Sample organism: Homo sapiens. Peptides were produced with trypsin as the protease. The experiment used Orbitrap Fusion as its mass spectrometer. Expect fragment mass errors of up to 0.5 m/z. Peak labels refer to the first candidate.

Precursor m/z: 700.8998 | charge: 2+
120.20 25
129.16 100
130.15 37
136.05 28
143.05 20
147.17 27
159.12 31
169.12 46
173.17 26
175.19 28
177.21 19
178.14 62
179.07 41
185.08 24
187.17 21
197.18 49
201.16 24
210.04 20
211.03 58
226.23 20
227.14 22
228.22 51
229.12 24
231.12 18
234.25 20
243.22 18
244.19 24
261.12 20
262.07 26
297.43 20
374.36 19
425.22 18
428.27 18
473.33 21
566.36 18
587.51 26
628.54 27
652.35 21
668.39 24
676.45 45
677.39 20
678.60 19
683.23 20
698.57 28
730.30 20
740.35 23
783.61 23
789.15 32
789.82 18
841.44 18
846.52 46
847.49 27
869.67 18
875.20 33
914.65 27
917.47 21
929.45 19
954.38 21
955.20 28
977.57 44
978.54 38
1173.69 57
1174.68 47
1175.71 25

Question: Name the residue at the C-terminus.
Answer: Arginine [R].

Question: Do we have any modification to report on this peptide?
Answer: The answer is no.

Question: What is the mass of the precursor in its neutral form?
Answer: It comes to 1399.785 Da, via (m/z − 1.00728) × 2.

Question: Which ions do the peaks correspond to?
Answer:
175.19 y1 +R
262.07 y2 +S
676.45 y6
846.52 y8 +GI
977.57 y9 +M
1173.69 y11 +PV
587.51 y11++
228.22 b2 +VQ
244.19 y2-H2O
677.39 y6 13C
847.49 y8 13C
1174.68 y11 13C

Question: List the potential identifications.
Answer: {"VQPVMGISLTLSR": "99%"}